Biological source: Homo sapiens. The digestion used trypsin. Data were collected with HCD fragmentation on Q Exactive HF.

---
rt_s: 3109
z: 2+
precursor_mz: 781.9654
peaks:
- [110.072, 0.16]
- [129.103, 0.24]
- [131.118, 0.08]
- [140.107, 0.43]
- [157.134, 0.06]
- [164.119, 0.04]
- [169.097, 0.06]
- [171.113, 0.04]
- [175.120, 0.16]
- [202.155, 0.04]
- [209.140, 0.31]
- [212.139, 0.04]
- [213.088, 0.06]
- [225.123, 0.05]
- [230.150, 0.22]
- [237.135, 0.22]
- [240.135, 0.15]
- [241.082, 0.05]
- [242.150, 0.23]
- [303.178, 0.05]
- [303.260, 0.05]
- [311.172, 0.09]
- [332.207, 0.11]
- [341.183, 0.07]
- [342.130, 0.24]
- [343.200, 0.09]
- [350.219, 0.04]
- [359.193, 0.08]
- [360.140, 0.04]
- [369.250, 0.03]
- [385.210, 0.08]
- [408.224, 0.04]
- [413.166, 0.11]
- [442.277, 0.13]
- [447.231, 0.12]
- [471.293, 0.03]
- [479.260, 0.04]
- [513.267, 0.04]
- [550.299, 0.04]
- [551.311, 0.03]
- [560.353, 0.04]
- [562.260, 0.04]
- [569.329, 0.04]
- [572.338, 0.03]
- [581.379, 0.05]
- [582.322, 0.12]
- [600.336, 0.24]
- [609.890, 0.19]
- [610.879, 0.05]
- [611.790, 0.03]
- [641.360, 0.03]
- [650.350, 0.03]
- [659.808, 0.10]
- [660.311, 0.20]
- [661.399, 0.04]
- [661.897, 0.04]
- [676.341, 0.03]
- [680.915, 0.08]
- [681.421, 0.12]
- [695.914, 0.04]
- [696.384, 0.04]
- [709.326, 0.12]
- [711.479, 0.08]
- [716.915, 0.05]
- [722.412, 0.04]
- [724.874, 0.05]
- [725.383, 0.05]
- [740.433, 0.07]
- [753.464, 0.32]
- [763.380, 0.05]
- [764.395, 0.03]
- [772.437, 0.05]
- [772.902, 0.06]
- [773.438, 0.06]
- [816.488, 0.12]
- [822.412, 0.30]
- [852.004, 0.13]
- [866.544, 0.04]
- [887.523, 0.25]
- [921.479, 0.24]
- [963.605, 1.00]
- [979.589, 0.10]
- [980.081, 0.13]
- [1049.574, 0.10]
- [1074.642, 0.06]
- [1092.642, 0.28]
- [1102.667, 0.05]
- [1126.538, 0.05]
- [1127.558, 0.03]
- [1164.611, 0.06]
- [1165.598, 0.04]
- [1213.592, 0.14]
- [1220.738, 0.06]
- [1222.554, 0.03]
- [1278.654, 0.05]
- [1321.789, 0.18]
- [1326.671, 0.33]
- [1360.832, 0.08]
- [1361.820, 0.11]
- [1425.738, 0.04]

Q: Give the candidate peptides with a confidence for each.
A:
1) IQTKEPLPTLPLGR	secure, 99%

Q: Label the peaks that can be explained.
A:
175.120 → y1
225.123 → b2-NH3
242.150 → b2
341.183 → internal TKE-H2O
343.200 → b3
359.193 → internal TKE
442.277 → y4
471.293 → b4
572.338 → a5
582.322 → b5-H2O
600.336 → b5
610.879 → y11 2+
661.399 → y12 2+
661.897 → y12 2+ M+1
716.915 → y13-NH3 2+
753.464 → y7
866.544 → y8
963.605 → y9
1074.642 → y10-H2O
1092.642 → y10
1220.738 → y11
1321.789 → y12

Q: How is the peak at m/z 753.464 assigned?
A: m/z 753.464 is assigned as y7, that is, the last 7 residues (PTLPLGR), charge 1+.

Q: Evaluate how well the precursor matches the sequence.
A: m/z (calc) = 781.9669; error = -1.9 ppm.